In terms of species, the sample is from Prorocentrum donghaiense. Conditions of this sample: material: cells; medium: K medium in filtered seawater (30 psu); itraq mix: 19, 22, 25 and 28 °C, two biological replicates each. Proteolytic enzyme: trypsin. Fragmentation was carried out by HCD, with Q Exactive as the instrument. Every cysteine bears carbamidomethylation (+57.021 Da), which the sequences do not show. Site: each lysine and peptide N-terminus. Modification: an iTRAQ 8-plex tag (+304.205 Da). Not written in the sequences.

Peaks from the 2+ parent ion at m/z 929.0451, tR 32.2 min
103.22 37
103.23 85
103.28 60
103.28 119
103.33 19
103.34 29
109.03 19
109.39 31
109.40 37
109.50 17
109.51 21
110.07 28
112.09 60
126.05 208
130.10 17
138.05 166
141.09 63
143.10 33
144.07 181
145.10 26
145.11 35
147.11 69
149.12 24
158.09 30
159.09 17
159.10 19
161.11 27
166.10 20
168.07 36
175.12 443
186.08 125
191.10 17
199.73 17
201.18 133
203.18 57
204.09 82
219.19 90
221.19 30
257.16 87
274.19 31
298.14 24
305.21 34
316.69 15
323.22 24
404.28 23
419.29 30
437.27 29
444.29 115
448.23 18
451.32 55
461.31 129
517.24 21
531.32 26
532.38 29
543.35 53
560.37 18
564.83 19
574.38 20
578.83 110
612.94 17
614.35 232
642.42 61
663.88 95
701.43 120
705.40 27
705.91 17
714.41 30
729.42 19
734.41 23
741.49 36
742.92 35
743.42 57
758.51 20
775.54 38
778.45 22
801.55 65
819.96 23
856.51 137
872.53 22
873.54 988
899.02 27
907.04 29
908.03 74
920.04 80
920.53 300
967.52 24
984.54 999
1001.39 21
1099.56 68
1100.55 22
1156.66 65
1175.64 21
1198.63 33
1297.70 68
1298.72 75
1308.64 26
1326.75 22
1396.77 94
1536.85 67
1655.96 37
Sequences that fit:
1) RVVVDGPEAVTGVVR (0.99)
Mods: only the fixed ones; Intensity explained: 60%; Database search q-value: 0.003; Source protein: Large ribosomal subunit protein eL14 domain-containing protein (PCOR1329_LOCUS17984, A0ABN9R989); Location: 81-95; Order taken from the database: G6-E8
Explained peaks: 112.09 is immonium R-NH3 | 158.09 is y1-NH3+ | 175.12 is y1+ | 257.16 is y2-NH3+ | 274.19 is y2+ | 298.14 is int. PEA | 305.21 is cleaved tag | 461.31 is b1+ | 531.32 is y5+ | 532.38 is a2+ | 543.35 is b2-NH3+ | 578.83 is b8++ | 614.35 is b9++ | 642.42 is b3-NH3+ | 663.88 is b10++ | 701.43 is y7+ | 705.40 is b11-H2O++ | 714.41 is b11++ | 734.41 is b12-NH3++ | 741.49 is b4-NH3+ | 742.92 is b12++ | 758.51 is b4+ | 856.51 is b5-NH3+ | 873.54 is b5+ | 920.04 is parent-H2O++ | 920.53 is parent-NH3++ | 967.52 is y10-NH3+ | 984.54 is y10+ | 1099.56 is y11+ | 1156.66 is b8+ | 1198.63 is y12+ | 1297.70 is y13+ | 1326.75 is b10+ | 1396.77 is y14+